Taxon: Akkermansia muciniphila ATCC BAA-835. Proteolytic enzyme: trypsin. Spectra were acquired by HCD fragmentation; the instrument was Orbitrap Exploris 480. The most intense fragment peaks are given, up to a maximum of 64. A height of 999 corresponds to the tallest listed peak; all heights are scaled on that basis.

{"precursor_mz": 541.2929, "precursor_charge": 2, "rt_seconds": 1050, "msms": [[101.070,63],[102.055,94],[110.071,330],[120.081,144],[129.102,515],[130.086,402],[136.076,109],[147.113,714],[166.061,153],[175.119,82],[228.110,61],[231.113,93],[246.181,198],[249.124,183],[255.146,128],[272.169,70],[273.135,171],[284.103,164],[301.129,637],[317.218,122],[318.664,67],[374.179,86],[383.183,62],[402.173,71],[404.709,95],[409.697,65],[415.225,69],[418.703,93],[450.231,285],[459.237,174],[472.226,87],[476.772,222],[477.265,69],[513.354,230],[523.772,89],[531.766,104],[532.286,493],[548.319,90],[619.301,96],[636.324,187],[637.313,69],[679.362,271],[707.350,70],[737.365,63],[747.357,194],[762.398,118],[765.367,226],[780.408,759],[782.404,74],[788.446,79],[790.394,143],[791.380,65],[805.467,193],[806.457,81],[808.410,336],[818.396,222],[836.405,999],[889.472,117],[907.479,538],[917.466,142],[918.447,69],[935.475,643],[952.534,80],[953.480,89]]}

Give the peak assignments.
y1 +K at 147.113, y2 +V at 246.181, y3 +A at 317.218, y7 at 805.467, y8 +F at 952.534, y8^2 at 476.772, b5 at 637.313, b6 +Q at 765.367, b6^2 at 383.183, b7 +A at 836.405, b7^2 at 418.703, b8 +V at 935.475, y1-18 at 129.102, y1-17 at 130.086, y7-17 at 788.446, b4-18 at 472.226, b5-18 at 619.301, b6-18 at 747.357, b6-18^2 at 374.179, b7-18 at 818.396, b7-18^2 at 409.697, b8-18 at 917.466, b8-17 at 918.447, b8-18^2 at 459.237, a1 at 102.055, a2 at 249.124, a7 at 808.410, a8 at 907.479, parent-18^2 at 532.286, immonium Q at 101.070, immonium F at 120.081

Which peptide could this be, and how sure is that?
{"EFGRFQAVK": "99%"}

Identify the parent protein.
ABC transporter related (Amuc_0003, B2UL61), residues 10 to 18.

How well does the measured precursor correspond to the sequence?
Theoretical m/z 541.2931; mass error -0.4 ppm.